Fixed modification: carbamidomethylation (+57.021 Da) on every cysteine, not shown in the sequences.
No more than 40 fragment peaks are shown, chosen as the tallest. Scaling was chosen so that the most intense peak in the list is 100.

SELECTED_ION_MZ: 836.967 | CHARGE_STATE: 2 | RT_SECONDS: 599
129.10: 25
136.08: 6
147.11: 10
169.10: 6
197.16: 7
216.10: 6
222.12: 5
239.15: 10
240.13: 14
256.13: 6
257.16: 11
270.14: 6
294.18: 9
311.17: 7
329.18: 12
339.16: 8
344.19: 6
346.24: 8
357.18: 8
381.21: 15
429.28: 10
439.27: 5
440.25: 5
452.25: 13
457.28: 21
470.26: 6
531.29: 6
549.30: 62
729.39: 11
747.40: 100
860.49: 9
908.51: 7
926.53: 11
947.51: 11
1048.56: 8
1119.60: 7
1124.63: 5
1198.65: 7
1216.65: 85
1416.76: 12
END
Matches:
#1 KQSLPATSIPTPASFK (0.99)
Modified residues: none | Formula: C76H125N19O23 | Calculated monoisotopic mass: 1671.9196 Da | Matched intensity: 94% | Cleavages seen: 13 of 15 | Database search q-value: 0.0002 | Neutral mass: 1671.919 Da | Order not shown by the fragments: K1-Q2, P10-T11
Peak identities: y1-H2O = 129.10 | y1 = 147.11 | internal PA = 169.10 | internal QS = 216.10 | b2-H2O = 239.15 | b2-NH3 = 240.13 | internal PAS = 256.13 | b2 = 257.16 | internal PAT = 270.14 | y2 = 294.18 | internal QSL-H2O = 311.17 | internal QSL = 329.18 | b3 = 344.19 | internal PATS = 357.18 | y3 = 381.21 | a4 = 429.28 | b4-H2O = 439.27 | b4-NH3 = 440.25 | y4 = 452.25 | b4 = 457.28 | internal PATSI = 470.26 | y5-H2O = 531.29 | y5 = 549.30 | y7-H2O = 729.39 | y7 = 747.40 | y8 = 860.49 | b9-H2O = 908.51 | b9 = 926.53 | y9 = 947.51 | y10 = 1048.56 | y11 = 1119.60 | b11 = 1124.63 | y12-H2O = 1198.65 | y12 = 1216.65 | y14 = 1416.76

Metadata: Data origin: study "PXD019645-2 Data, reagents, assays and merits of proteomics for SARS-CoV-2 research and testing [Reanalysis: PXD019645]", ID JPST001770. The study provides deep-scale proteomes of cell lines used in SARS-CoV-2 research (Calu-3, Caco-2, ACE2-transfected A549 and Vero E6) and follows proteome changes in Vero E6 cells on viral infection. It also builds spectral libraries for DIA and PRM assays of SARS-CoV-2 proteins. Peptides were generated by digestion with trypsin. What were the spectra measured on? Orbitrap Fusion Lumos.